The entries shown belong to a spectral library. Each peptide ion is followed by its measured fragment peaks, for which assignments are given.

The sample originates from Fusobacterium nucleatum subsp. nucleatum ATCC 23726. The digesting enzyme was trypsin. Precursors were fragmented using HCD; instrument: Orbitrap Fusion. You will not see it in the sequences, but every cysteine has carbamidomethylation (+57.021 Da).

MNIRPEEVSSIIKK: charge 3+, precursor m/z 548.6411
(136.076, 30%)
(141.102, 5%)
(147.113, 22%) y1+
(169.097, 8%)
(173.129, 100%)
(173.452, 17%)
(201.070, 8%)
(201.124, 12%)
(203.067, 6%)
(226.119, 7%)
(227.103, 5%)
(229.065, 5%) b2-NH3+
(229.101, 9%)
(235.145, 20%)
(242.187, 14%)
(244.166, 7%)
(246.091, 15%) b2+
(257.197, 6%) y2-H2O+
(270.145, 9%)
(275.208, 27%) y2+
(282.182, 9%)
(283.143, 9%)
(288.156, 8%)
(317.110, 7%)
(351.203, 6%)
(362.203, 6%)
(388.293, 12%) y3+
(414.163, 5%)
(419.233, 7%)
(419.734, 15%)
(468.173, 7%)
(498.252, 5%) b4-NH3+
(499.262, 5%)
(515.277, 5%) b4+
(564.843, 10%)
(588.409, 10%) y5+
(612.345, 6%)
(643.342, 10%)
(675.441, 23%) y6+
(677.397, 6%)
(699.921, 12%) y12++
(734.420, 26%)
(739.374, 8%)
(741.376, 9%) b6+
(756.942, 32%) y13++
(774.510, 7%) y7+
(832.480, 11%)
(838.457, 7%)
(842.419, 9%) a7+
(847.504, 23%)
(853.387, 10%) b7-NH3+
(870.414, 39%) b7+
(898.462, 5%)
(960.589, 15%)
(969.480, 5%) b8+
(1011.546, 9%)
(1012.516, 9%)
(1031.625, 8%)
(1097.600, 7%)
(1124.629, 7%)
(1125.594, 13%)
(1128.675, 9%)
(1210.674, 8%)
(1238.670, 12%)
Match confidence: 99%

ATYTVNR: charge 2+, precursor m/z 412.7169
(100.076, 11%)
(101.071, 14%)
(104.053, 4%)
(110.060, 5%)
(110.071, 9%)
(112.087, 4%) immonium R-NH3
(113.071, 6%)
(120.081, 3%)
(127.050, 4%)
(127.087, 6%)
(129.066, 11%)
(129.102, 40%)
(130.086, 21%)
(136.076, 100%) immonium Y
(145.061, 4%)
(145.097, 16%) a2+
(147.113, 24%)
(153.066, 4%)
(155.082, 4%) b2-H2O+
(158.093, 5%) y1-NH3+
(173.056, 6%)
(173.092, 8%) b2+
(173.129, 13%)
(175.119, 26%) y1+
(183.113, 4%)
(191.069, 4%)
(192.102, 7%)
(193.098, 29%)
(198.088, 4%)
(200.140, 5%)
(201.124, 6%)
(204.135, 4%)
(212.103, 3%)
(226.119, 3%)
(226.156, 6%)
(230.114, 12%)
(237.124, 17%)
(240.098, 4%)
(244.166, 24%)
(247.108, 7%)
(255.110, 6%)
(260.198, 4%)
(265.119, 5%)
(272.136, 15%) y2-NH3+
(275.172, 3%)
(289.163, 6%) y2+
(291.167, 8%)
(316.130, 5%)
(338.183, 7%)
(344.158, 6%)
(374.241, 6%)
(382.712, 11%)
(388.231, 16%) y3+
(430.173, 3%)
(431.158, 5%)
(448.183, 5%)
(461.264, 4%)
(485.274, 3%)
(489.279, 37%) y4+
(497.249, 3%)
(532.302, 5%)
(603.344, 8%)
(634.331, 3%) y5-H2O+
(652.343, 26%) y5+
Match confidence: 99%